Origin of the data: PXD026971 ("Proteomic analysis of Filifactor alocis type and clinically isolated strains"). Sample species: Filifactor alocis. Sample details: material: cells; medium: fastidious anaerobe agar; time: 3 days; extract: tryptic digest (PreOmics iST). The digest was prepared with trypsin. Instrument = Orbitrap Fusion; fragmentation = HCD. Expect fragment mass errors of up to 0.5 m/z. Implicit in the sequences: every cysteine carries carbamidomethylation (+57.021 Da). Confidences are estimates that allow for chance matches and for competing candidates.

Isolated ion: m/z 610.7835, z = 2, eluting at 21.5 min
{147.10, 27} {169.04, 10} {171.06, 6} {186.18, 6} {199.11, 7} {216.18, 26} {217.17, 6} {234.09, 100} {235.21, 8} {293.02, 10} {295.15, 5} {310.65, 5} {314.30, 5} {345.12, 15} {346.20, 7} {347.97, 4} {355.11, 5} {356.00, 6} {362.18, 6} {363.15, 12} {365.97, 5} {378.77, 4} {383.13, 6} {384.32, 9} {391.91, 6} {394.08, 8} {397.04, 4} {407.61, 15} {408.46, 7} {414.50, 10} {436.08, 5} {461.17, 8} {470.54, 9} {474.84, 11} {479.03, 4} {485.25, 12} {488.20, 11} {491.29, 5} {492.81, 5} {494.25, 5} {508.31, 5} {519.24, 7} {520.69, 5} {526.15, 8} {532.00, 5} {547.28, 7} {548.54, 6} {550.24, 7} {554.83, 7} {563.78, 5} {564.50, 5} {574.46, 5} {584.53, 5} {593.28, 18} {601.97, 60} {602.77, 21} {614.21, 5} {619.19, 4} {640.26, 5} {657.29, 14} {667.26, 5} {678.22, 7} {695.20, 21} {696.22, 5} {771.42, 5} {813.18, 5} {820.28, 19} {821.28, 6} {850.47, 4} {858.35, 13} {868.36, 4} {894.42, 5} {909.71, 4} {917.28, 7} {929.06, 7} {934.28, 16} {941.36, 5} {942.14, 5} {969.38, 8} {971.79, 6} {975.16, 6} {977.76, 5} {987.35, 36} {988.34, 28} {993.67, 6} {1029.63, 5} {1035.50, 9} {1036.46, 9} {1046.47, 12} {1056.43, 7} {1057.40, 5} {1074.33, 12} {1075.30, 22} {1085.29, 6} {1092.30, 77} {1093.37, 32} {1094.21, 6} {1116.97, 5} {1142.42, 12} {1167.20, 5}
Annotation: 147.10 -> y1 +K | 234.09 -> y2 +S | 363.15 -> y3 +E | 526.15 -> y4 +Y | 657.29 -> y5 +M | 820.28 -> y6 +Y | 934.28 -> y7 +N | 1035.50 -> y8 +T | 1092.30 -> y9 +G | 186.18 -> b2 +KG | 695.20 -> b6 | 858.35 -> b7 +Y | 987.35 -> b8 +E | 1074.33 -> b9 +S | 345.12 -> y3-H2O | 640.26 -> y5-NH3 | 917.28 -> y7-NH3 | 1075.30 -> y9-NH3 | 169.04 -> b2-NH3 | 383.13 -> b4-H2O | 678.22 -> b6-NH3 | 969.38 -> b8-H2O | 1056.43 -> b9-H2O | 667.26 -> a6 | 601.97 -> p-H2O++ | 696.22 -> b6 isotope | 821.28 -> y6 isotope | 988.34 -> b8 isotope | 1093.37 -> y9 isotope
Candidates: {"KGTNYMYESK": "very high"}
Modified residues: none
Formula: C53H81N13O18S
Monoisotopic mass: 1219.5543 Da
Protein: Copper amine oxidase domain protein (HMPREF0389_01225, D6GSY8)
Protein's organism: Filifactor alocis